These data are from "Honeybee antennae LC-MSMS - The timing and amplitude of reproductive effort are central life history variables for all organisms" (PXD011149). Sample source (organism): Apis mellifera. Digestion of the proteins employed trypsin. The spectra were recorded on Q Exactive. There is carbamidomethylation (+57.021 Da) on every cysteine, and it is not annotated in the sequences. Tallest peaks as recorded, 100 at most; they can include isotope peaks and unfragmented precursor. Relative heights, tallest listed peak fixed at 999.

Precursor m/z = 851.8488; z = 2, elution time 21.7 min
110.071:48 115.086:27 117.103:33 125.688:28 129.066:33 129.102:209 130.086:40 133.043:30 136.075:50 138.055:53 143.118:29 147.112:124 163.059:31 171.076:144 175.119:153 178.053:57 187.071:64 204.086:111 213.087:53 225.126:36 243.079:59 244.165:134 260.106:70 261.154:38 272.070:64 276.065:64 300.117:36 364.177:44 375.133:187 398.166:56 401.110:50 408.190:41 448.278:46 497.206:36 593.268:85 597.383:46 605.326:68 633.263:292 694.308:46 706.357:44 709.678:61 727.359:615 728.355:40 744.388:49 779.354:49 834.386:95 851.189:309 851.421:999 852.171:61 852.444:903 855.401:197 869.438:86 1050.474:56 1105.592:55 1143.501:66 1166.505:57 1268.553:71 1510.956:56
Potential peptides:
* VCDVDM[Oxidation]STWGQCTK (90%)
Formula: C68H107N19O26S3
Calculated monoisotopic mass: 1701.6797 Da
Error: +2.0 ppm
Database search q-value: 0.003
Source protein: Sodium/potassium-transporting ATPase subunit beta-2 (408722, A0A7M7R6N0)
Protein positions: 158-171
Protein's organism: Apis mellifera
Observed mass: 1701.683 Da
Order taken from the database: V1-C2, V4-T8, G10-Q11, C12-T13
Fragment assignments: [(147.112, "y_1+"), (408.190, "y_3+"), (593.268, "y_5+"), (779.354, "y_6+"), (260.106, "b_2+"), (375.133, "b_3+"), (129.102, "y_1-H2O+"), (130.086, "y_1-NH3+"), (133.043, "imm C(cam)")]